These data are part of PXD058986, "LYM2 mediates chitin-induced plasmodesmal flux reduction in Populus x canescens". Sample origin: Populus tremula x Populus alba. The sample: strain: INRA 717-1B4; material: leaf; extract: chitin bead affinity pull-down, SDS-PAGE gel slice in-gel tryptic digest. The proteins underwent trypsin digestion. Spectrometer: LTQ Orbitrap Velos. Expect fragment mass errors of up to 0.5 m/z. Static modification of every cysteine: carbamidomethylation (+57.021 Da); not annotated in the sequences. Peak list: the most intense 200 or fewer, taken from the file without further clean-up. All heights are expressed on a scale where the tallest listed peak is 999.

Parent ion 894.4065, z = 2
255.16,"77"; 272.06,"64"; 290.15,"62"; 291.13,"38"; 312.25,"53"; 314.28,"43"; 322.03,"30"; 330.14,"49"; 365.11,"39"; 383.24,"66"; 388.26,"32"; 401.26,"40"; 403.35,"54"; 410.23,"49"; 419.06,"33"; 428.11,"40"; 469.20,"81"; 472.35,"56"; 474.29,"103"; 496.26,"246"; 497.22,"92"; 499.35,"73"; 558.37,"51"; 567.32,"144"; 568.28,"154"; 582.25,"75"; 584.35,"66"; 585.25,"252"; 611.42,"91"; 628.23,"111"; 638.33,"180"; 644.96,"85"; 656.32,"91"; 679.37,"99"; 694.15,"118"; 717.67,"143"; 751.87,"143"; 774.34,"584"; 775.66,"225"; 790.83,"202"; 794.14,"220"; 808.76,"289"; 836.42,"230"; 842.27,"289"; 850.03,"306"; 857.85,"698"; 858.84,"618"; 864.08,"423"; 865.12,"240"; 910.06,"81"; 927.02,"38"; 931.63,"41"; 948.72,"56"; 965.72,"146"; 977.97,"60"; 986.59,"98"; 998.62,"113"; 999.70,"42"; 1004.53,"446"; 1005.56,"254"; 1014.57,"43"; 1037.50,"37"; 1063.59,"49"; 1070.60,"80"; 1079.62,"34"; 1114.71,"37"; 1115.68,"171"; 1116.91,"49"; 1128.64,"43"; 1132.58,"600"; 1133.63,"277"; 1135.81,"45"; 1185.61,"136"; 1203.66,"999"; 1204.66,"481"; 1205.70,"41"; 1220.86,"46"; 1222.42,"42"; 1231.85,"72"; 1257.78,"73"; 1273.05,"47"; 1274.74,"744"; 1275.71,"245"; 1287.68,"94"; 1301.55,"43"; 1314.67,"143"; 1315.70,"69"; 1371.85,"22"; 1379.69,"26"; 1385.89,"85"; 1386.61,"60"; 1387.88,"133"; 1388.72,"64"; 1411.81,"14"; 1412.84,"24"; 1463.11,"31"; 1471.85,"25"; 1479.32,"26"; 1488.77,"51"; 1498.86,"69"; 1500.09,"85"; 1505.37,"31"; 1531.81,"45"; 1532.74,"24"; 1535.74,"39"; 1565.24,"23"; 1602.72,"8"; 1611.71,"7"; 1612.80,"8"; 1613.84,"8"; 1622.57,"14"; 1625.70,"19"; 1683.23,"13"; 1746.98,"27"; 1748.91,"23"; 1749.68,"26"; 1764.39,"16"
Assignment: EAEALAAQDDGGGEALDR - 99%
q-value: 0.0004
Fragment annotation:
290.15 → y2
312.25 → b3-H2O
330.14 → b3
383.24 → b4-H2O
401.26 → b4
403.35 → y3
474.29 → y4
496.26 → b5-H2O
497.22 → b5-H2O isotope
567.32 → b6-H2O
585.25 → b6
638.33 → b7-H2O
656.32 → b7
717.67 → y7
774.34 → y8
986.59 → y10-H2O or a10
1004.53 → y10
1005.56 → y10 isotope
1014.57 → b10
1114.71 → y11-H2O
1115.68 → y11-NH3
1128.64 → b12
1132.58 → y11
1133.63 → y11 isotope
1185.61 → b13
1203.66 → y12
1204.66 → y12 isotope
1274.74 → y13
1275.71 → y13 isotope
1314.67 → b14
1315.70 → b14 isotope
1385.89 → b15
1387.88 → y14
1388.72 → y14 isotope
1498.86 → b16